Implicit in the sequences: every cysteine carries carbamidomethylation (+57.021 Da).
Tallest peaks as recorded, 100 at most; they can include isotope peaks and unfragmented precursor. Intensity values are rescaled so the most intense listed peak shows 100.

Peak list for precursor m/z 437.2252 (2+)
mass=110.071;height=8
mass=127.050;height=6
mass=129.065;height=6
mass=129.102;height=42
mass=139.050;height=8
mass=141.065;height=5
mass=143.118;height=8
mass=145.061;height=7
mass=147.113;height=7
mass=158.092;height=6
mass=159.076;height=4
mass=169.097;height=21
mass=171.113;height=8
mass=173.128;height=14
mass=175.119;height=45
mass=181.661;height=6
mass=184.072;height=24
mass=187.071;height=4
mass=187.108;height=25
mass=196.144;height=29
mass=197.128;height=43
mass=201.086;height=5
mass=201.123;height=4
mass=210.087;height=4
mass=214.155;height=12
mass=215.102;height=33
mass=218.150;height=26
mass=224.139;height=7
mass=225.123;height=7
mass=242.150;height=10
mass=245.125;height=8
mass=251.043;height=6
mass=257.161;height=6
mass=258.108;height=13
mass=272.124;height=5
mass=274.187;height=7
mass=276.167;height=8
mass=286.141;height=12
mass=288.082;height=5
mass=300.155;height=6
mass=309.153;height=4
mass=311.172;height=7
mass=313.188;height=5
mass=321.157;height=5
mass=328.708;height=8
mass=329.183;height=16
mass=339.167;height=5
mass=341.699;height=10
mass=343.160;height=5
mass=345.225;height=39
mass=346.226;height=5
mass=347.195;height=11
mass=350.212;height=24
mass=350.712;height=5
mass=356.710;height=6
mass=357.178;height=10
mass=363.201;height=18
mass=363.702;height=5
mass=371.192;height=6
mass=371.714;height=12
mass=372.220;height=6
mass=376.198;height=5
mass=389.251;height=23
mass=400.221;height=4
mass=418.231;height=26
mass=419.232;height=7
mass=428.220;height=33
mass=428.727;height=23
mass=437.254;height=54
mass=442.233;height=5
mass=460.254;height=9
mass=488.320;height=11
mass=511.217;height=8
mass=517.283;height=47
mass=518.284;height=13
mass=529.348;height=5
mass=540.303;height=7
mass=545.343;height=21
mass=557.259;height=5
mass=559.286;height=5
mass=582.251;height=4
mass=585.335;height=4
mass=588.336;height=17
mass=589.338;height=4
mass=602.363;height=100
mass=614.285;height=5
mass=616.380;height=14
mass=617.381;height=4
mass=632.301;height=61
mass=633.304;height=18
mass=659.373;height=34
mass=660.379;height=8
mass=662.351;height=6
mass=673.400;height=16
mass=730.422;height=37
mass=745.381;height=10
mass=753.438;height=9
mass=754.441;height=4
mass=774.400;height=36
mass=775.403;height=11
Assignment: QLDGDAVR
Assignment confidence: secure
Other possibilities: none
Modifications: none; Mass error: +0.7 ppm; Intensity explained: 23%; Bonds covered: 7 of 7; Protein match: Dihydrofolate synthase/folylpolyglutamate synthase (folC, I6Y0R5); Position in protein: 320-327; Observed mass: 872.436 Da; Stretches of unproven order: none
Assigned peaks: 175.119 (y1+); 274.187 (y2+); 345.225 (y3+); 460.254 (y4+); 632.301 (y6+); 745.381 (y7+); 242.150 (b2+); 357.178 (b3+); 158.092 (y1-NH3+); 257.161 (y2-NH3+); 614.285 (y6-H2O+); 224.139 (b2-H2O+); 225.123 (b2-NH3+); 339.167 (b3-H2O+); 511.217 (b5-H2O+); 582.251 (b6-H2O+); 214.155 (a2+); 329.183 (a3+); 428.220 (precursor-H2O++); 288.082 (internal DGD); 343.160 (internal GDAV); 346.226 (y3+ iso1); 633.304 (y6+ iso1)
Probable second peptide in the scan: VDAAVAEAK (2+, m/z 437.24): 147.113 (y1+); 215.102 (b2+); 218.150 (y2+); 286.141 (b3+); 347.195 (y3+); 418.231 (y4+); 588.336 (y6+); 659.373 (y7+); 774.400 (y8+)

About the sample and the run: Taxon: Mycobacterium tuberculosis H37Rv. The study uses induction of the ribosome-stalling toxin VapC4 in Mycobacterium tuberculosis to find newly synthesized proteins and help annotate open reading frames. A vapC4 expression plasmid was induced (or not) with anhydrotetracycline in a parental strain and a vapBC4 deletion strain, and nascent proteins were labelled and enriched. The enzyme used for digestion was trypsin. Instrument for these spectra: Orbitrap Eclipse.